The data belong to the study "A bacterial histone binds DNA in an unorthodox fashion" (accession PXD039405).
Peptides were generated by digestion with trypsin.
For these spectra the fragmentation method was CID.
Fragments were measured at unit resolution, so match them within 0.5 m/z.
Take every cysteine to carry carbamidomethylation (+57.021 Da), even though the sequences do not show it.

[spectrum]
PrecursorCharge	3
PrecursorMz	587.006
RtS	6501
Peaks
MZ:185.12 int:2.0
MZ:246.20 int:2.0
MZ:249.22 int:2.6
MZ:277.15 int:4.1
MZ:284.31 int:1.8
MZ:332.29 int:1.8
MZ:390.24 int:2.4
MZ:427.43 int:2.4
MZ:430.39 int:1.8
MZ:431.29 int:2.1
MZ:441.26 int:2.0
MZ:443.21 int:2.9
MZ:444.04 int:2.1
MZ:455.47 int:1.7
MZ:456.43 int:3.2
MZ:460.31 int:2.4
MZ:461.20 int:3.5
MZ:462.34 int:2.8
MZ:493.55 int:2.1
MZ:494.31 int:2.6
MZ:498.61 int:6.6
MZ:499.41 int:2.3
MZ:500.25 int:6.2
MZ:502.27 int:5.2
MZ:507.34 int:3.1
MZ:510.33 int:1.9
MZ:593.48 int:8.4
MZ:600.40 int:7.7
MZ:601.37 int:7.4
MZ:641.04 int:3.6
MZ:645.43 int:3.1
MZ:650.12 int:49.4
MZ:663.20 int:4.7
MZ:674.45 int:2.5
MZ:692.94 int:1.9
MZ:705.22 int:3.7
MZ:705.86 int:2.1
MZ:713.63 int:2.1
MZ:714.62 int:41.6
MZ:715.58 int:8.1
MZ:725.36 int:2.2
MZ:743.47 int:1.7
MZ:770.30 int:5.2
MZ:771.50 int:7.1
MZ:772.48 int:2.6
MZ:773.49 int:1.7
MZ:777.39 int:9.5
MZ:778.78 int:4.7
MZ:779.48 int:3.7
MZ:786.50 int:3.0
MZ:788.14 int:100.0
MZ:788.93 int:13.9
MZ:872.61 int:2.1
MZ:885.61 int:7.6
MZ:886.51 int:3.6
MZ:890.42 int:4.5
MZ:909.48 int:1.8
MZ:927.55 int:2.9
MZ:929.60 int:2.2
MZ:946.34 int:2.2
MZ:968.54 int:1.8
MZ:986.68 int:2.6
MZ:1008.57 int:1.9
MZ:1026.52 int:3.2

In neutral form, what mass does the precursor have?
Take the m/z, subtract 1.00728, multiply what remains by 3, and you get 1757.996 Da.

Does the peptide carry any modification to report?
No modifications to list.

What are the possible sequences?
ALFELATQPTAVELKK (prob. 98%)

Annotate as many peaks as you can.
185.12 b2+, 461.20 b4+, 507.34 y9++, 593.48 y11++, 645.43 b6+, 650.12 y12++, 714.62 y13++, 771.50 y7-NH3+, 772.48 y7-NH3+ 13C, 788.14 y14++, 885.61 y8+, 886.51 y8+ 13C

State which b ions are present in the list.
b2, b4 and b6.

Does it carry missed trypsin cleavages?
1, C-terminal to K15.

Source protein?
PpiC domain-containing protein (B9G79_06975, A0A1Z3N774, Bdellovibrio bacteriovorus), residues 169 to 184.